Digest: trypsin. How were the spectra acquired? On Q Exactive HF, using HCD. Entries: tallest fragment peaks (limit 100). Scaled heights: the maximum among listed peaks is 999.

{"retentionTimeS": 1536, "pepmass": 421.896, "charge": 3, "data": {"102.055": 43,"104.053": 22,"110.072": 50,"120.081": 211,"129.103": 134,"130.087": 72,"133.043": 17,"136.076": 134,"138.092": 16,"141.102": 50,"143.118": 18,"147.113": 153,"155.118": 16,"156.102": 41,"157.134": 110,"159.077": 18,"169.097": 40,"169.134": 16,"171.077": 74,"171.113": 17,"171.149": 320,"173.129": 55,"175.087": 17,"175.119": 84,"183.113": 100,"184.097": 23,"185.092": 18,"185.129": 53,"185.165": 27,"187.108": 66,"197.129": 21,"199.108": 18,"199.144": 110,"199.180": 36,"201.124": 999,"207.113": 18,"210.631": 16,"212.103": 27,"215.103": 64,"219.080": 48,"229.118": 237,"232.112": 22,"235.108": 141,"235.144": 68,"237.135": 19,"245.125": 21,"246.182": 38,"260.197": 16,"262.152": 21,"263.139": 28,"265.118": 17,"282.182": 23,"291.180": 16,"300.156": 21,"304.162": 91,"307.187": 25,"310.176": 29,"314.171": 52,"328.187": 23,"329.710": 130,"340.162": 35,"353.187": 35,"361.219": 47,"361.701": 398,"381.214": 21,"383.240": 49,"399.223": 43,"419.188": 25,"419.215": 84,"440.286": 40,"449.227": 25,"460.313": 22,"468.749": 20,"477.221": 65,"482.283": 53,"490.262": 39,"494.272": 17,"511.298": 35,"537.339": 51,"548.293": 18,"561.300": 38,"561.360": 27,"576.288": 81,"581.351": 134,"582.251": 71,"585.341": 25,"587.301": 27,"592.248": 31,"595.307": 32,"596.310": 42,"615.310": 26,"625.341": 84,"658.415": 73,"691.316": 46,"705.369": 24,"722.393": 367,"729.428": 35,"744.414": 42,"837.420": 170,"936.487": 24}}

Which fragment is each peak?
ion	m/z
y1 +K	147.11
y2 +V	246.18
y3 +H	383.24
y4 +Q	511.30
y5 +N	625.34
y6 +P	722.39
y6++	361.70
y7 +D	837.42
y7++	419.22
y8 +V	936.49
y8++	468.75
b2 +DL	229.12
b3 +V	328.19
y1-H2O	129.10
y1-NH3	130.09
y4-NH3	494.27
y6-NH3	705.37
y6-NH3++	353.19
b3-H2O	310.18
a2	201.12
internal VV-CO	171.15
internal VD-CO	187.11
internal VV	199.14
internal PN	212.10
internal VD	215.10
internal HV	237.14
internal VVD	314.17
internal PNQ	340.16
internal PNQH	477.22
internal PNQHV	576.29
immonium H	110.07

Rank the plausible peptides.
DLVVDPNQHVK
Confidence: 0.99

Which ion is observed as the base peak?
The peak at m/z 201.124 belongs to a2, i.e. the first 2 residues (DL), charge 1+, minus CO.